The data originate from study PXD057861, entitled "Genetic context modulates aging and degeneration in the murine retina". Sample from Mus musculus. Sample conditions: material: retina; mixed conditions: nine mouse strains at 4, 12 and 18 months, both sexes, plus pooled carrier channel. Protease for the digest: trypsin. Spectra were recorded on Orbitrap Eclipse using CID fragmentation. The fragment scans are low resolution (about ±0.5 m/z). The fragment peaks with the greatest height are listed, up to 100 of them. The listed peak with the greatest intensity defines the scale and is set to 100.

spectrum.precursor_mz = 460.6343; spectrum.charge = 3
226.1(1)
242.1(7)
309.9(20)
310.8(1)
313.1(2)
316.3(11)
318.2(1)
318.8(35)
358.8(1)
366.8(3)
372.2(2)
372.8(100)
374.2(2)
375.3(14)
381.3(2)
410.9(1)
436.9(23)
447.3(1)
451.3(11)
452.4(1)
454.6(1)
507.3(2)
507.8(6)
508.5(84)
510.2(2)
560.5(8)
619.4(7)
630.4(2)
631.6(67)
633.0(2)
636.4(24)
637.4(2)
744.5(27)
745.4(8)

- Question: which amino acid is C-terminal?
  Lysine, i.e. K.

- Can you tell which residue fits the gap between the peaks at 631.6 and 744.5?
  Spacing 112.9 -> leucine or isoleucine (L/I), residue mass 113.1.

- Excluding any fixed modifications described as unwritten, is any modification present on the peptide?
  Yes, modified as follows: a TMTpro tag on the N-terminus and a TMTpro tag on K8.

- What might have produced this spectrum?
  1. (tmtpro)-AALAIQGK(tmtpro), 99%

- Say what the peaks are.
  372.8 is b5^2, 508.5 is y2, 631.6 is b4, 318.8 is y3^2, 744.5 is b5, 636.4 is y3, 436.9 is b6^2, 375.3 is y4^2, 451.3 is y1, 316.3 is b4^2, 745.4 is b5 iso1, 560.5 is b3, 619.4 is y3-NH3, 637.4 is y3 iso1, 452.4 is y1 iso1

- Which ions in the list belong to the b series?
  b3, b4, b5 and b6.

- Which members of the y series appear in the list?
  y1, y2, y3 and y4.

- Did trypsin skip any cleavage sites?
  No.

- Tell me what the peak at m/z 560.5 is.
  The peak at m/z 560.5 is assigned to b3, which represents the first 3 residues (AAL), charge 1+.